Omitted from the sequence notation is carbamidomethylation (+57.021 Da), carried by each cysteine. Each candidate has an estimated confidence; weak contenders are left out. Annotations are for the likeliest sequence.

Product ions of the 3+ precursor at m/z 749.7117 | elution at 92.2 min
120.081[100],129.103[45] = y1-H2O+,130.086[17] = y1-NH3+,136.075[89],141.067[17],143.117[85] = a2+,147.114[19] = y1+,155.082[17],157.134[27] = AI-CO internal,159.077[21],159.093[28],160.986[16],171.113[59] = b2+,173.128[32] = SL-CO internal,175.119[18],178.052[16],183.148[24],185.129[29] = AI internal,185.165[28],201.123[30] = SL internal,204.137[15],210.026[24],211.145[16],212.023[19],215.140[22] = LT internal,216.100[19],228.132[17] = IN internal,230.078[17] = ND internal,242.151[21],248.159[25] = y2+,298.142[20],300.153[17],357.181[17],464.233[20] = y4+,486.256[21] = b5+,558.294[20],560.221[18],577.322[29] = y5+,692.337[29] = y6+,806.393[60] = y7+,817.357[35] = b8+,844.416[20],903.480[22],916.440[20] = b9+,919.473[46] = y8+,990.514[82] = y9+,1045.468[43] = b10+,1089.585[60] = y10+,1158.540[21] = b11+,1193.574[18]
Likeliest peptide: AVDSLDTDVEIVAINDLTDTK (0.99)
Mods: none | Theoretical neutral mass: 2246.1166 Da | Backbone bonds with an ion: 14 of 20 | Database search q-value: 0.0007 | Precursor neutral mass: 2246.113 Da | Residues whose order the peaks leave open: A1-V2, D3-L5, D6-D8, T18-D19

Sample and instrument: Sample details: material: tomb wall material. The peptides result from digestion with trypsin. Acquisition instrument: Orbitrap Exploris 480.